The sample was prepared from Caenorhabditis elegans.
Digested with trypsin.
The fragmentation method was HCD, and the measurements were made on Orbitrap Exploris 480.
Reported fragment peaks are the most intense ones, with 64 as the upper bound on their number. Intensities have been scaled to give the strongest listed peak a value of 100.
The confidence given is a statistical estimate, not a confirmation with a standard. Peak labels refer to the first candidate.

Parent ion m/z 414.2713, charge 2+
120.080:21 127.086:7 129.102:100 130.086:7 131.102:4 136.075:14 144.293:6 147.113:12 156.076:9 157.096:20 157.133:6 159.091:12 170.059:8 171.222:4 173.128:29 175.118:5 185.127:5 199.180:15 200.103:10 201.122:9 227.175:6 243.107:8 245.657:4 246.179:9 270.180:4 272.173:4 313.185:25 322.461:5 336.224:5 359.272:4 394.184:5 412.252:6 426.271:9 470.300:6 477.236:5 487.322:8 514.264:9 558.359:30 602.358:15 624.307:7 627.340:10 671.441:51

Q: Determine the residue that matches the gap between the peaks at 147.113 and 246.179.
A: Delta = 99.066; match: valine (V) (residue mass 99.068).

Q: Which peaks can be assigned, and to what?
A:
  129.102 a2
  130.086 y1-NH3
  147.113 y1
  157.096 b2
  157.133 int LA-CO
  185.127 int LA
  200.103 int AQ
  246.179 y2
  270.180 b3
  313.185 int LAQ
  336.224 y6²⁺
  412.252 int VLAQ
  426.271 int LAQL
  470.300 y4-NH3
  487.322 y4
  558.359 y5
  671.441 y6

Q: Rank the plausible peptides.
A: GVLAQLVK - 0.99

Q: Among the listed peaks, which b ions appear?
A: b2 and b3.